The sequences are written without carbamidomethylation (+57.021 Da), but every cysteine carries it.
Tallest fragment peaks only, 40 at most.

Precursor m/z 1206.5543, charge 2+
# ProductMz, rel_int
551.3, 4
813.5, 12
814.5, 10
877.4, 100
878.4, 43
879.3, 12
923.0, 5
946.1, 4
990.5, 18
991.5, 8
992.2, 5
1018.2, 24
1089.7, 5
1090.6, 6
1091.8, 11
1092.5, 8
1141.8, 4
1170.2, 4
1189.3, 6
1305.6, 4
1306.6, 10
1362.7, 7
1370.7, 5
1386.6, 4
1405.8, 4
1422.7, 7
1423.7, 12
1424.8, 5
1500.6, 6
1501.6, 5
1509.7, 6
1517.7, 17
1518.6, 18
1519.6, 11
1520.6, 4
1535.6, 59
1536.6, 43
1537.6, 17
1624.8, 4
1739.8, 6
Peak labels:
mz,ion
551.3,y5
877.4,y9
990.5,y10
1089.7,y11
1305.6,y13
1362.7,y14
1509.7,y15
1624.8,y16
1018.2,y20^2
1091.8,y21^2
1422.7,b13
1535.6,b14
1090.6,b10-NH3
1306.6,b12-NH3
1517.7,b14-H2O
1518.6,b14-NH3
878.4,y9 13C
991.5,y10 13C
1519.6,b14-NH3 13C
1536.6,b14 13C
Interpretation: DDFPQANDFGSEVIPGATSIGM(ox)K
Conf.: high, 90%
Elemental formula: C104H158N26O38S | Calculated mass: 2411.0951 Da | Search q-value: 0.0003 | Neutral mass: 2411.094 Da

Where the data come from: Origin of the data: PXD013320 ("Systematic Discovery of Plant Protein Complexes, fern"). Species sampled: Ceratopteris richardii. The sample: run type: fraction series; material: frond extract; extract: native extract, size exclusion chromatography. Digestion enzyme: trypsin. The spectra were recorded on Orbitrap Fusion. Fragments were measured at unit resolution, so match them within 0.5 m/z.